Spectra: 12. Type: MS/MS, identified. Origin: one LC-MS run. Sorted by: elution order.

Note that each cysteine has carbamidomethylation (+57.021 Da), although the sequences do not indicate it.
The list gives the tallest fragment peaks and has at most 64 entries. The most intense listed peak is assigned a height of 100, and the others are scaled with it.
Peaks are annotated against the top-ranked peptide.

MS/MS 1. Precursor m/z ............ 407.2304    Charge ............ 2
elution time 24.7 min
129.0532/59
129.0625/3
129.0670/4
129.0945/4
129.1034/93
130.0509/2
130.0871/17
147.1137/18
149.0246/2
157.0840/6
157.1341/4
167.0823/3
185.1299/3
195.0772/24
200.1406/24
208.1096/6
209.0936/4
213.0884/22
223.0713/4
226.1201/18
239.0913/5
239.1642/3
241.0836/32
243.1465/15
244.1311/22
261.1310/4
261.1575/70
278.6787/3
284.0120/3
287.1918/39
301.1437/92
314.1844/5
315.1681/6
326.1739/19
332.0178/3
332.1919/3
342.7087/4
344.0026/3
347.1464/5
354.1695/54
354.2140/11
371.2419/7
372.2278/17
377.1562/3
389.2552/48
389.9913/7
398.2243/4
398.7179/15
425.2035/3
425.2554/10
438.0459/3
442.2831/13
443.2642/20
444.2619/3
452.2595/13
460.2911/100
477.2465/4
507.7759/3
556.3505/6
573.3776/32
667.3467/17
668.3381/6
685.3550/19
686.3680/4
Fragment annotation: 460.2911 -> y4+ | 129.1034 -> y1-H2O+ | 261.1575 -> y2+ | 354.1695 -> b3+ | 389.2552 -> y3+ | 287.1918 -> y5++ | 573.3776 -> y5+ | 241.0836 -> b2+ | 200.1406 -> AK internal | 244.1311 -> y2-NH3+ | 213.0884 -> a2+ | 443.2642 -> y4-NH3+ | 326.1739 -> a3+ | 147.1137 -> y1+ | 130.0871 -> y1-NH3+ | 667.3467 -> b6+ | 372.2278 -> y3-NH3+ | 243.1465 -> y2-H2O+ | 398.7179 -> p-NH3++ | 442.2831 -> y4-H2O+ | 371.2419 -> y3-H2O+ | 556.3505 -> y5-NH3+ | 314.1844 -> AKN internal | 342.7087 -> y6-H2O++ | 223.0713 -> b2-H2O+ | 398.2243 -> p-H2O++ | 157.1341 -> LA-CO internal | 425.2035 -> b4+ | 185.1299 -> LA internal | 278.6787 -> y5-NH3++
Match: [Gln->pyro-Glu]-QELAKNK
Chance of being right: 99%
Close rivals: -
Molecular formula: C35H60N10O12; Backbone bonds with an ion: 5 of 6

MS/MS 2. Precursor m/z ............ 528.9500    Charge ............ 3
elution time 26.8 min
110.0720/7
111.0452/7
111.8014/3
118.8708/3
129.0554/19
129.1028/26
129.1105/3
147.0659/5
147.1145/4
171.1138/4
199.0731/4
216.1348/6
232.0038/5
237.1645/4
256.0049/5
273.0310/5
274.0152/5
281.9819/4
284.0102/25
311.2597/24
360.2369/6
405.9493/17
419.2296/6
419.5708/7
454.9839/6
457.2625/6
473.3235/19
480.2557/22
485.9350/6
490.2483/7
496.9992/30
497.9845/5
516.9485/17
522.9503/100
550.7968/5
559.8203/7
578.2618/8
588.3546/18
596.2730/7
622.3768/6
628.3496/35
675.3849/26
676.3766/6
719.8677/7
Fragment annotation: 522.9503 -> p-H2O+++ | 628.3496 -> y11++ | 129.1028 -> y1-H2O+ | 675.3849 -> y6+ | 473.3235 -> y4+ | 588.3546 -> y5+ | 578.2618 -> b5-H2O+ | 559.8203 -> y10++ | 490.2483 -> b9-H2O++ | 719.8677 -> b13++ | 110.0720 -> imm. H | 596.2730 -> b5+ | 216.1348 -> SK internal | 676.3766 -> y12-NH3++ | 360.2369 -> y3+ | 550.7968 -> y10-H2O++ | 237.1645 -> y4++ | 199.0731 -> b2-H2O+ | 147.1145 -> y1+ | 171.1138 -> LG internal
Match: ESLHEVSKSDLGRK
Chance of being right: 90%
Close rivals: -
Molecular formula: C66H113N21O24; Backbone bonds with an ion: 8 of 13

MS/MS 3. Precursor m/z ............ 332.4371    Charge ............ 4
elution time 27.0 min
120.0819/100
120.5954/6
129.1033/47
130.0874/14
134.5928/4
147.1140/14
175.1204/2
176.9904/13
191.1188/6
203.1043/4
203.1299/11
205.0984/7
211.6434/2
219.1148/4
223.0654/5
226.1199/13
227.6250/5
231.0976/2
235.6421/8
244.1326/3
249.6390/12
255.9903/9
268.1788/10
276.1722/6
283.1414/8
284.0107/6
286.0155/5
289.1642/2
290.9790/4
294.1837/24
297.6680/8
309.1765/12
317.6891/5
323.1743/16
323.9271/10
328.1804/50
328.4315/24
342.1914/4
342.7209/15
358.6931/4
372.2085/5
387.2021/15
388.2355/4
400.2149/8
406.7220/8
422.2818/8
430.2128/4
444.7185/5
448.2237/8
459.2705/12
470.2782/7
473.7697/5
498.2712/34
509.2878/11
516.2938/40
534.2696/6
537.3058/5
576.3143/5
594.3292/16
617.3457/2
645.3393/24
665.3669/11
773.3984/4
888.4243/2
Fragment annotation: 120.0819 -> imm. F | 328.1804 -> p-NH3++++ | 129.1033 -> y1-H2O+ | 498.2712 -> b4-NH3+ | 645.3393 -> b5-NH3+ | 328.4315 -> p-NH3++++ iso1 | 294.1837 -> y2+ | 594.3292 -> y5+ | 323.1743 -> b5-NH3++ | 387.2021 -> b7-NH3++ | 130.0874 -> y1-NH3+ | 147.1140 -> y1+ | 249.6390 -> b4-NH3++ | 665.3669 -> y6+ | 203.1299 -> y3-NH3++ | 268.1788 -> b2-NH3+ | 400.2149 -> y10+++ | 297.6680 -> y5++ | 448.2237 -> GDKF internal | 422.2818 -> y3+ | 406.7220 -> y7++ | 534.2696 -> RTEF internal | 276.1722 -> y2-H2O+ | 191.1188 -> FA-CO internal | 576.3143 -> y5-H2O+ | 444.7185 -> b8-NH3++ | 537.3058 -> y4+ | 203.1043 -> TE-CO internal | 358.6931 -> b6-NH3++ | 134.5928 -> b2-NH3++ | 219.1148 -> FA internal | 773.3984 -> b7-NH3+ | 244.1326 -> DK internal | 231.0976 -> TE internal | 211.6434 -> y3++ | 888.4243 -> b8-NH3+
Match: KRTEFAGDKFK
Chance of being right: 99%
Close rivals: -
Molecular formula: C60H95N17O17; Backbone bonds with an ion: 8 of 10

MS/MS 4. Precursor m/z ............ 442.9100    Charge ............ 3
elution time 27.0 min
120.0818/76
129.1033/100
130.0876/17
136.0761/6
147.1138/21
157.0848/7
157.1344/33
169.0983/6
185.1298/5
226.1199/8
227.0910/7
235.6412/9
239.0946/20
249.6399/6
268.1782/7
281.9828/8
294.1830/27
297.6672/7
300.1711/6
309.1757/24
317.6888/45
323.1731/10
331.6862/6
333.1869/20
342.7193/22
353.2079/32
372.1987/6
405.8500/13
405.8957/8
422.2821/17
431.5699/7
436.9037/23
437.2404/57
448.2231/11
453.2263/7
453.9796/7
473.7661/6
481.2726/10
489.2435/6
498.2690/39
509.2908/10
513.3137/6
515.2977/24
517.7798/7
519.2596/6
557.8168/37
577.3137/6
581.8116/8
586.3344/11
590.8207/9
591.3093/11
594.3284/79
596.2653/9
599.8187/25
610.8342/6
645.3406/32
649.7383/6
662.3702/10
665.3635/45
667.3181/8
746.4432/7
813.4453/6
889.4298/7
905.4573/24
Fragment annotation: 129.1033 -> y1-H2O+ | 594.3284 -> y5+ | 120.0818 -> imm. F | 437.2404 -> p-NH3+++ | 665.3635 -> y6+ | 498.2690 -> b4-NH3+ | 645.3406 -> b5-NH3+ | 294.1830 -> y2+ | 599.8187 -> y10++ | 515.2977 -> b4+ | 905.4573 -> b8+ | 436.9037 -> p-H2O+++ | 147.1138 -> y1+ | 333.1869 -> y6++ | 130.0876 -> y1-NH3+ | 422.2821 -> y3+ | 591.3093 -> y10-NH3++ | 448.2231 -> GDKF internal | 323.1731 -> b5-NH3++ | 662.3702 -> b5+ | 590.8207 -> b10++ | 581.8116 -> b10-H2O++ | 297.6672 -> y5++ | 453.2263 -> b8++ | 268.1782 -> b2-NH3+ | 331.6862 -> b5++ | 249.6399 -> b4-NH3++
Match: KRTEFAGDKFK
Chance of being right: 90%
Close rivals: -
Molecular formula: C60H95N17O17; Backbone bonds with an ion: 7 of 10

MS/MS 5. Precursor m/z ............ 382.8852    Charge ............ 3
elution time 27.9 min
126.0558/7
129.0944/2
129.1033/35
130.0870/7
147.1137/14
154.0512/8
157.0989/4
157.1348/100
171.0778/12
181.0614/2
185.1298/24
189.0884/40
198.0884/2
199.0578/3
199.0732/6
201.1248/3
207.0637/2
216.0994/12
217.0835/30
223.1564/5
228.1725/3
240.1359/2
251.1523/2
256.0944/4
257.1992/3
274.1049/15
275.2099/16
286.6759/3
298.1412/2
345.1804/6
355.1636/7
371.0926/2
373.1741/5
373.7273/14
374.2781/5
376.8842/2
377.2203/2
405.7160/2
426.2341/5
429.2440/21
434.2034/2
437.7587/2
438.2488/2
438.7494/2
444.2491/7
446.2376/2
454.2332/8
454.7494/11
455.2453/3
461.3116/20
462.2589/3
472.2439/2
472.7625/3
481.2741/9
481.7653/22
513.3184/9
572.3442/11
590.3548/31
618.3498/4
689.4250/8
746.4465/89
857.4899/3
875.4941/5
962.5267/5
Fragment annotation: 157.1348 -> a2+ | 746.4465 -> y7+ | 189.0884 -> SQ[Deamidated]-CO internal | 129.1033 -> y1-H2O+ | 590.3548 -> y5+ | 217.0835 -> SQ[Deamidated] internal | 185.1298 -> b2+ | 481.7653 -> y9++ | 429.2440 -> y8-H2O++ | 461.3116 -> y4+ | 275.2099 -> y2+ | 274.1049 -> SQ[Deamidated]G internal | 373.7273 -> y7++ | 147.1137 -> y1+ | 572.3442 -> y5-H2O+ | 689.4250 -> y6+ | 130.0870 -> y1-NH3+ | 444.2491 -> ESVK internal | 199.0732 -> SQ[Deamidated]-H2O internal | 373.1741 -> SQ[Deamidated]GV internal | 374.2781 -> y3+ | 875.4941 -> y8+ | 962.5267 -> y9+ | 256.0944 -> SQ[Deamidated]G-H2O internal | 157.0989 -> GV internal | 472.7625 -> y9-H2O++ | 257.1992 -> y2-H2O+ | 201.1248 -> LS internal | 286.6759 -> y5-H2O++ | 228.1725 -> VK internal | 377.2203 -> p-H2O+++ iso1 | 438.2488 -> y8++ | 376.8842 -> p-H2O+++
Match: ALSQ[Deamidated]GVESVKK
Chance of being right: 99%
Close rivals: -
Molecular formula: C49H87N13O18; Backbone bonds with an ion: 9 of 10

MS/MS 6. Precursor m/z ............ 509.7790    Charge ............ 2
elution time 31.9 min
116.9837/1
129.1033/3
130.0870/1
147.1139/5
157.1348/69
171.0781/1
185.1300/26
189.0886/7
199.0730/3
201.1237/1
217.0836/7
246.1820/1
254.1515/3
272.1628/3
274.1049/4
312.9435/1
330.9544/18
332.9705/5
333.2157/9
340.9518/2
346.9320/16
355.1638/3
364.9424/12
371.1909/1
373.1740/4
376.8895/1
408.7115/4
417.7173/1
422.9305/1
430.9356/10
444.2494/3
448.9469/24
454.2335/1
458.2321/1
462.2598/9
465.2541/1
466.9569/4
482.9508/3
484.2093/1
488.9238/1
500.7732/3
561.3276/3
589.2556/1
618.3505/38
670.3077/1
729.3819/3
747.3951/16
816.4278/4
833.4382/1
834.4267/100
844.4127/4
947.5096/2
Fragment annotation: 834.4267 -> y8+ | 157.1348 -> a2+ | 618.3505 -> y6+ | 185.1300 -> b2+ | 747.3951 -> y7+ | 462.2598 -> y4+ | 333.2157 -> y3+ | 217.0836 -> SQ[Deamidated] internal | 189.0886 -> SQ[Deamidated]-CO internal | 147.1139 -> y1+ | 408.7115 -> y8-H2O++ | 274.1049 -> SQ[Deamidated]G internal | 373.1740 -> SQ[Deamidated]GV internal | 561.3276 -> y5+ | 444.2494 -> y4-H2O+ | 272.1628 -> b3+ | 500.7732 -> p-H2O++ | 199.0730 -> SQ[Deamidated]-H2O internal | 729.3819 -> y7-H2O+ | 129.1033 -> y1-H2O+ | 254.1515 -> b3-H2O+ | 947.5096 -> y9+ | 465.2541 -> y9-H2O++ | 246.1820 -> y2+ | 130.0870 -> y1-NH3+ | 201.1237 -> LS internal | 458.2321 -> b5+ | 417.7173 -> y8++
Match: ALSQ[Deamidated]GVESVK
Chance of being right: 99%
Close rivals: -
Molecular formula: C43H75N11O17; Backbone bonds with an ion: 9 of 9

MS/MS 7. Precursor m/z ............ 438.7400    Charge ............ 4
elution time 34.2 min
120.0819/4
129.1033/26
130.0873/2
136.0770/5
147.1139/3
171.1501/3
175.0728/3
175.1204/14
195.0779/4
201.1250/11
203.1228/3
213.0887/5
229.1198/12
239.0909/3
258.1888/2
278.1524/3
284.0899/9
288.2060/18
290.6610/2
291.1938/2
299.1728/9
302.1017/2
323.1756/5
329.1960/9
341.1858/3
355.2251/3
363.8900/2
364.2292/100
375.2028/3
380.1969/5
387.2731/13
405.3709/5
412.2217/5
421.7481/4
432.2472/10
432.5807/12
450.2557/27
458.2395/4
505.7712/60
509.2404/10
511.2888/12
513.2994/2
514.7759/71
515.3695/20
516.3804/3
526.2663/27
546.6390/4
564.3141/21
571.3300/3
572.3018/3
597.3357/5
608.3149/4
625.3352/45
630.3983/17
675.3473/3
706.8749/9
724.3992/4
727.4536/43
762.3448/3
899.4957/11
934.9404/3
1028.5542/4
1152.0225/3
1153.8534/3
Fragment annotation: 364.2292 -> y6++ | 514.7759 -> y9++ | 505.7712 -> y9-H2O++ | 625.3352 -> b6+ | 727.4536 -> y6+ | 450.2557 -> y8++ | 526.2663 -> b5+ | 564.3141 -> y10++ | 515.3695 -> y4+ | 288.2060 -> y2+ | 630.3983 -> y5+ | 175.1204 -> y1+ | 387.2731 -> y3+ | 511.2888 -> PKGEV internal | 229.1198 -> EV internal | 899.4957 -> y8+ | 201.1250 -> EV-CO internal | 509.2404 -> b5-NH3+ | 284.0899 -> EGD-H2O internal | 706.8749 -> y13++ | 412.2217 -> PKGE internal | 213.0887 -> DP internal | 597.3357 -> a6+ | 380.1969 -> b4-NH3+ | 323.1756 -> b3-NH3+ | 608.3149 -> b6-NH3+ | 546.6390 -> y15+++ | 421.7481 -> y7++ | 1028.5542 -> y9+ | 195.0779 -> b2-NH3+ | 724.3992 -> b7+ | 341.1858 -> PDK internal | 355.2251 -> y6-H2O++ | 258.1888 -> y4++ | 302.1017 -> EGD internal
Match: NPKGEVVEGDPDKVLR
Chance of being right: 99%
Close rivals: -
Molecular formula: C75H126N22O26; Backbone bonds with an ion: 13 of 15

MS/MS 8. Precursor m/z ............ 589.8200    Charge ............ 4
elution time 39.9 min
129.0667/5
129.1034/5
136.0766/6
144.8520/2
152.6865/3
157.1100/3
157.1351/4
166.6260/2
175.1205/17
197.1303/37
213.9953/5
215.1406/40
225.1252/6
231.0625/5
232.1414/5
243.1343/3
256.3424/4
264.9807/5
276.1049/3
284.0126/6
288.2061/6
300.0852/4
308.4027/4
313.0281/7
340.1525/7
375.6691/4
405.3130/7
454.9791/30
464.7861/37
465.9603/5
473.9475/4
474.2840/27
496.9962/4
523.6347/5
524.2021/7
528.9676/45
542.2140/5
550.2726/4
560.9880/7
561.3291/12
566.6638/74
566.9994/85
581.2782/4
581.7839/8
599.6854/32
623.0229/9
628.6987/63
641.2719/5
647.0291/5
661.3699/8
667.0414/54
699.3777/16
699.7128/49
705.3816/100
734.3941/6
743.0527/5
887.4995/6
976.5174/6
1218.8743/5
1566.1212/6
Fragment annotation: 705.3816 -> y18+++ | 566.9994 -> y14+++ iso1 | 566.6638 -> y14+++ | 628.6987 -> y16+++ | 667.0414 -> y17+++ | 528.9676 -> y13+++ | 215.1406 -> a2+ | 599.6854 -> y15+++ | 175.1205 -> y1+ | 340.1525 -> b3-H2O+ | 288.2061 -> y2+ | 225.1252 -> b2-H2O+ | 136.0766 -> imm. Y | 542.2140 -> b5-H2O+ | 641.2719 -> b6-H2O+ | 231.0625 -> DD internal | 243.1343 -> b2+ | 157.1100 -> y1-H2O+
Match: EIDDSVLGQTGPYRRPQRLR
Chance of being right: 90%
Close rivals: -
Molecular formula: C100H166N34O32; Backbone bonds with an ion: 8 of 19

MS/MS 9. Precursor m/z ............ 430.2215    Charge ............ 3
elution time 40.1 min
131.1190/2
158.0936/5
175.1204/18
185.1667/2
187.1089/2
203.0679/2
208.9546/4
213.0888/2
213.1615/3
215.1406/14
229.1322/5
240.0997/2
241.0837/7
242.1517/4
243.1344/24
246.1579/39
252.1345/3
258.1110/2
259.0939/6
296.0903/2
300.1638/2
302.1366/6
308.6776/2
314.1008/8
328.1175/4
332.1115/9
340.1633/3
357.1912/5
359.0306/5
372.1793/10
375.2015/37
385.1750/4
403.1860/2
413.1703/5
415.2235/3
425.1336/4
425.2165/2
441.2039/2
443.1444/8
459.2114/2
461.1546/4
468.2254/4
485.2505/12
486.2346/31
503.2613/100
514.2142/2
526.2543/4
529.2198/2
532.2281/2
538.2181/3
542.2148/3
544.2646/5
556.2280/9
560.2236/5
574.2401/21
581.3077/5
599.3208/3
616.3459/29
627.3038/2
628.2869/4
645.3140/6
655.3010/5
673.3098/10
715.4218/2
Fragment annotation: 503.2613 -> y4+ | 246.1579 -> y2+ | 375.2015 -> y3+ | 486.2346 -> y4-NH3+ | 616.3459 -> y5+ | 243.1344 -> b2+ | 574.2401 -> b5+ | 175.1204 -> y1+ | 215.1406 -> a2+ | 485.2505 -> y4-H2O+ | 372.1793 -> b3+ | 673.3098 -> b6+ | 332.1115 -> ESD internal | 556.2280 -> b5-H2O+ | 314.1008 -> ESD-H2O internal | 241.0837 -> EE-H2O internal | 302.1366 -> SDV internal | 645.3140 -> a6+ | 259.0939 -> EE internal | 158.0936 -> y1-NH3+ | 229.1322 -> y2-NH3+ | 655.3010 -> b6-H2O+ | 357.1912 -> y3-H2O+ | 461.1546 -> EESD internal | 242.1517 -> LQ internal | 415.2235 -> SDVL internal | 599.3208 -> y5-NH3+ | 213.1615 -> VL internal | 252.1345 -> y4++ | 308.6776 -> y5++ | 258.1110 -> QE internal | 185.1667 -> VL-CO internal | 441.2039 -> b4-H2O+ | 240.0997 -> QE-H2O internal | 459.2114 -> b4+ | 715.4218 -> y6+ | 203.0679 -> SD internal | 300.1638 -> y5-NH3++
Match: LEESDVLQEAR
Chance of being right: 99%
Close rivals: -
Molecular formula: C53H89N15O22; Backbone bonds with an ion: 9 of 10

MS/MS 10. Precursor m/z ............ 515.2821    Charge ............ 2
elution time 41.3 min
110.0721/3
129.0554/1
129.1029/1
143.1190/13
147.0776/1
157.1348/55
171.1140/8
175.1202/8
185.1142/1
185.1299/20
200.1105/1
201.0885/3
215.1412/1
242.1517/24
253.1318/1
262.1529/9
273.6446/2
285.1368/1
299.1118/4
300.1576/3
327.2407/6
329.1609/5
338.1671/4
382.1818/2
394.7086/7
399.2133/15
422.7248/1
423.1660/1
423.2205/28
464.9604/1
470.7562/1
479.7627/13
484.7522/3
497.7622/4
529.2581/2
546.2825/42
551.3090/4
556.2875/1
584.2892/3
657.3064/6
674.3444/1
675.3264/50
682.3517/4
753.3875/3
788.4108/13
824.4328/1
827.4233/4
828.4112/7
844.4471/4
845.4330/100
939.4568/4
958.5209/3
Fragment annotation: 845.4330 -> y7+ | 157.1348 -> a2+ | 675.3264 -> y5+ | 546.2825 -> y4+ | 423.2205 -> y7++ | 242.1517 -> b3+ | 185.1299 -> b2+ | 399.2133 -> y3+ | 479.7627 -> y8++ | 788.4108 -> y6+ | 143.1190 -> LG-CO internal | 262.1529 -> y2+ | 171.1140 -> LG internal | 175.1202 -> y1+ | 394.7086 -> y6++ | 828.4112 -> y7-NH3+ | 329.1609 -> y5-H2O++ | 827.4233 -> y7-H2O+ | 338.1671 -> y5++ | 110.0721 -> imm. H | 300.1576 -> GLQ[Deamidated] internal | 958.5209 -> y8+ | 382.1818 -> y3-NH3+ | 273.6446 -> y4++ | 529.2581 -> y4-NH3+ | 285.1368 -> FH internal | 470.7562 -> y8-H2O++
Match: ALGLQ[Deamidated]FHSR
Chance of being right: 99%
Close rivals: -
Molecular formula: C46H72N14O13; Backbone bonds with an ion: 8 of 8

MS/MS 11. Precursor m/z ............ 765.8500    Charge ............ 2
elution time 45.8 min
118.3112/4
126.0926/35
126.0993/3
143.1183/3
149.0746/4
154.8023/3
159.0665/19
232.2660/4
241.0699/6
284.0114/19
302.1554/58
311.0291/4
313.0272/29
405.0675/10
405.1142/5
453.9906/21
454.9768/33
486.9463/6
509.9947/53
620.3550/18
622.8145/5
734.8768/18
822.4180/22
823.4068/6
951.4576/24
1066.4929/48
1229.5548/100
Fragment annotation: 1229.5548 -> y10+ | 302.1554 -> b2+ | 1066.4929 -> y9+ | 951.4576 -> y8+ | 822.4180 -> y7+ | 620.3550 -> y5+
Match: [Acetyl]-MKYDESDNAFIR
Chance of being right: 90%
Close rivals: -
Molecular formula: C66H99N17O23S; Backbone bonds with an ion: 5 of 11

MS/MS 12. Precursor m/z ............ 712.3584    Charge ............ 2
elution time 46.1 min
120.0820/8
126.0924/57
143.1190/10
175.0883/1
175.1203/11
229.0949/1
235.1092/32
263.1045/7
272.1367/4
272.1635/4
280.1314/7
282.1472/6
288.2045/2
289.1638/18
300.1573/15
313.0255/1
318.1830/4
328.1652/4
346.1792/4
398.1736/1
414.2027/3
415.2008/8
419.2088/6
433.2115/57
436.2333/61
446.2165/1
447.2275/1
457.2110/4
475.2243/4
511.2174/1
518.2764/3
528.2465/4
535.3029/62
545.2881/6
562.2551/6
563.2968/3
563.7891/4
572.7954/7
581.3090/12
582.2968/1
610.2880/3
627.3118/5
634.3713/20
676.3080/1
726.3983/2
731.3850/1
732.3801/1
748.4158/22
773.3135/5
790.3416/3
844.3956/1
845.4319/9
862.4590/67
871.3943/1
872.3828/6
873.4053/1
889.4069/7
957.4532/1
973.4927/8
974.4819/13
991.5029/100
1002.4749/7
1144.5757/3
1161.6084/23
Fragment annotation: 991.5029 -> y8+ | 862.4590 -> y7+ | 535.3029 -> y4+ | 436.2333 -> y3+ | 126.0924 -> imm. K(ac)-NH3 | 433.2115 -> b3+ | 235.1092 -> a2+ | 1161.6084 -> y9+ | 748.4158 -> y6+ | 634.3713 -> y5+ | 289.1638 -> y2+ | 300.1573 -> K[Acetyl]E internal | 974.4819 -> y8-NH3+ | 581.3090 -> y9++ | 175.1203 -> y1+ | 143.1190 -> imm. K(ac) | 845.4319 -> y7-NH3+ | 973.4927 -> y8-H2O+ | 120.0820 -> imm. F | 415.2008 -> b3-H2O+ | 572.7954 -> y9-NH3++ | 263.1045 -> b2+ | 889.4069 -> b7+ | 872.3828 -> b7-NH3+ | 419.2088 -> y3-NH3+ | 562.2551 -> b4+ | 282.1472 -> K[Acetyl]E-H2O internal | 773.3135 -> b6-NH3+ | 272.1367 -> y2-NH3+ | 318.1830 -> FK[Acetyl] internal | 272.1635 -> K[Acetyl]E-CO internal | 457.2110 -> ENNV internal | 328.1652 -> NNV internal | 528.2465 -> K[Acetyl]ENN internal | 414.2027 -> K[Acetyl]EN internal | 518.2764 -> y4-NH3+ | 1144.5757 -> y9-NH3+ | 790.3416 -> b6+ | 447.2275 -> FK[Acetyl]E internal | 871.3943 -> b7-H2O+ | 229.0949 -> NN internal | 731.3850 -> y6-NH3+
Match: DFK[Acetyl]ENNVVFNR
Chance of being right: 99%
Close rivals: -
Molecular formula: C63H94N18O20; Backbone bonds with an ion: 9 of 10

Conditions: The sample was taken from Homo sapiens. Protease for the digest: trypsin. Precursor fragmentation: HCD.